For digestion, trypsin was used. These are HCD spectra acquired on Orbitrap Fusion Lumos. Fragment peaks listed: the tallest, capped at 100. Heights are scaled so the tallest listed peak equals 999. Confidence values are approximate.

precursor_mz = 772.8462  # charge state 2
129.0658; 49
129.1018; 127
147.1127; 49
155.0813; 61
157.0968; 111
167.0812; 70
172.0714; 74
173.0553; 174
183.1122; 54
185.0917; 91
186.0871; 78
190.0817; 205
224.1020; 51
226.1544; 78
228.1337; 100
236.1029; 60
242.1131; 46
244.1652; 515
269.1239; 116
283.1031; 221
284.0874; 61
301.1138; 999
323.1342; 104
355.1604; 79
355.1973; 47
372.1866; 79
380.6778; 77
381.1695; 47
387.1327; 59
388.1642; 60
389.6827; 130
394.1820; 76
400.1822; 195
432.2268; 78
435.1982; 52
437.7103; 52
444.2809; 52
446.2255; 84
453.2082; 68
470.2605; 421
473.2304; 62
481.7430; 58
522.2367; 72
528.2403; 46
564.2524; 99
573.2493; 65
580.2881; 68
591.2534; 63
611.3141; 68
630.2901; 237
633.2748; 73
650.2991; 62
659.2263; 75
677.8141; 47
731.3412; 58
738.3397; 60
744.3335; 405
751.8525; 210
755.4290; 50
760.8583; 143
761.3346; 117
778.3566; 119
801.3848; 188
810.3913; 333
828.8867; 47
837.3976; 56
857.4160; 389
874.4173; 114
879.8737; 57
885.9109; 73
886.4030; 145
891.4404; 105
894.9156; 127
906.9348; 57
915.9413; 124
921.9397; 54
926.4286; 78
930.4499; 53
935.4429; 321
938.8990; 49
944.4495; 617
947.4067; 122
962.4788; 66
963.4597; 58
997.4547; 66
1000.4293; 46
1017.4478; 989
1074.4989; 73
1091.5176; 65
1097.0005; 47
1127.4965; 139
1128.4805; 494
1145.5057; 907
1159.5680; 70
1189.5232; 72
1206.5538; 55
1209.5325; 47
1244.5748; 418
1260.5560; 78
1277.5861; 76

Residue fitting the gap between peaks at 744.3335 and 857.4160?
Taking the difference yields 113.0825, in agreement with leucine or isoleucine (L/I), residue mass 113.0841.

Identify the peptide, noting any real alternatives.
DGQVQC[+57.0215]LNC[+57.0215]PEPK [secure, 99%]

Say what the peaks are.
129.1018 y_1-H2O, 147.1127 y_1, 173.0553 b_2, 186.0871 internal-GQ, 226.1544 y_2-H2O, 228.1337 internal-QV, 244.1652 y_2, 283.1031 b_3-H2O, 284.0874 b_3-NH3, 301.1138 b_3, 355.1973 y_3-H2O, 372.1866 a_4, 387.1327 internal-C[+57.0215]PE, 388.1642 internal-VQC[+57.0215], 400.1822 b_4, 470.2605 y_4, 528.2403 b_5, 564.2524 y_9-H2O^2, 630.2901 y_5, 677.8141 y_11-H2O^2, 744.3335 y_6, 857.4160 y_7, 1000.4293 y_8-NH3, 1017.4478 y_8, 1127.4965 y_9-H2O, 1128.4805 y_9-NH3, 1145.5057 y_9, 1244.5748 y_10